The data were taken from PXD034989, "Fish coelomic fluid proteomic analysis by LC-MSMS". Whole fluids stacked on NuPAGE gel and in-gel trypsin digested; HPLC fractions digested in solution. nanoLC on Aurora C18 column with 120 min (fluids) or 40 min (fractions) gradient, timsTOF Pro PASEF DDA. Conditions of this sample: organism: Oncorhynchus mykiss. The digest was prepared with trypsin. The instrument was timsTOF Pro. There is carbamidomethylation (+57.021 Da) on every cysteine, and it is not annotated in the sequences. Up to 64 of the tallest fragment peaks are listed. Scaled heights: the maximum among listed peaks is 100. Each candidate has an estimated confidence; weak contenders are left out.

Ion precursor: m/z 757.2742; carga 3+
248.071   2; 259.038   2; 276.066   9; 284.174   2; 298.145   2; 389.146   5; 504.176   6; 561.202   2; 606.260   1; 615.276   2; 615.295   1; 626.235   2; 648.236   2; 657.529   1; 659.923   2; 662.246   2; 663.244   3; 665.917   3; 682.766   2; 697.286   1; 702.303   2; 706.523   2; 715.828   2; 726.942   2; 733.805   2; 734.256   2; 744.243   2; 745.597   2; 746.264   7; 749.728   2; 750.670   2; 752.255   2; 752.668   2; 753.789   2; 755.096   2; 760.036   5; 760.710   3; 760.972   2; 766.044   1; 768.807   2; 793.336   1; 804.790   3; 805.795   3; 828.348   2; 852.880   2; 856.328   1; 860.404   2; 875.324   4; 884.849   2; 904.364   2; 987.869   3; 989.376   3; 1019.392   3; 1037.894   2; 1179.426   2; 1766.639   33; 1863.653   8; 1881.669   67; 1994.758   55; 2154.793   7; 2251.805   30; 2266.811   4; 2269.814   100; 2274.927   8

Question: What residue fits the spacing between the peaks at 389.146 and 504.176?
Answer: The residue mass of aspartate (D) is 115.027, which matches the gap of 115.030.

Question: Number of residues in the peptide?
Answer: The peptide has 20 residues.

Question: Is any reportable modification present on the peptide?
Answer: Nope.

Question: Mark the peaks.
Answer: 284.174 (y2); 615.276 (y5); 702.303 (y6); 904.364 (y8); 1019.392 (y9); 1179.426 (y10); 682.766 (y12^2); 804.790 (y14^2); 1766.639 (y16); 1881.669 (y17); 1994.758 (y18); 2154.793 (y19); 276.066 (b2); 389.146 (b3); 504.176 (b4); 561.202 (b5); 662.246 (b6); 875.324 (y16-17^2); 1863.653 (y17-18); 989.376 (y18-17^2); 248.071 (a2); 2269.814 (parent)

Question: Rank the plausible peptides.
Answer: DCLDGTDEANCDSDSTDDHK
Posterior probability: 99%

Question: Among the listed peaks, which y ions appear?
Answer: y2, y5, y6, y8, y9, y10, y12, y14, y16, y17, y18 and y19.